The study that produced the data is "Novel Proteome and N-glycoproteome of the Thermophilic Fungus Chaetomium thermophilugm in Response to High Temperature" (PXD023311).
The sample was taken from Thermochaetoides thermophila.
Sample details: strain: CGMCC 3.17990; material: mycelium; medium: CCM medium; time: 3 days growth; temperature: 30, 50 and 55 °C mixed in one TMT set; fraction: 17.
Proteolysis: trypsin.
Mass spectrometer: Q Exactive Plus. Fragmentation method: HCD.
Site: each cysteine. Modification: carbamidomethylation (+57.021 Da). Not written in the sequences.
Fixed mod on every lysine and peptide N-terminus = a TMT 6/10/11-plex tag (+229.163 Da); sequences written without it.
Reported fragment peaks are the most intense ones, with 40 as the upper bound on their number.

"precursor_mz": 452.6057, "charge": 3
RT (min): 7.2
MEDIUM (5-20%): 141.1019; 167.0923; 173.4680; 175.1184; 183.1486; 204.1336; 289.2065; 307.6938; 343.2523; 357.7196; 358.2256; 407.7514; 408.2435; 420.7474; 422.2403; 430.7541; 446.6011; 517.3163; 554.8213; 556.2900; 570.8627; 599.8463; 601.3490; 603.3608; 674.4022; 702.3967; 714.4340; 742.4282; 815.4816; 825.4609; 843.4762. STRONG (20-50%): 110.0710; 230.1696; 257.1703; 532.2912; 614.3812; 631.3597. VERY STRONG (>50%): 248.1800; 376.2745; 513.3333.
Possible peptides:
#1 TNSPLTHK (95%)
Mods: only the fixed ones
Molecular formula: C54[13C]8H104N14[15N]2O17
Monoisotopic mass: 1354.7974 Da
Error: -1.6 ppm
Protein: NADH-ubiquinone oxidoreductase 78 kDa subunit, mitochondrial (CTHT_0005960, G0RYA1)
Protein positions: 114-121
Organism: Chaetomium thermophilum
Fragment annotation: 376.2745 y1, 513.3333 y2, 230.1696 intact tag, 257.1703 y2(2+), 110.0710 imm H, 614.3812 y3, 532.2912 b3, 714.4340 a5, 742.4282 b5, 843.4762 b6, 307.6938 y3(2+), 446.6011 parent-18(3+), 825.4609 b6-18, 815.4816 a6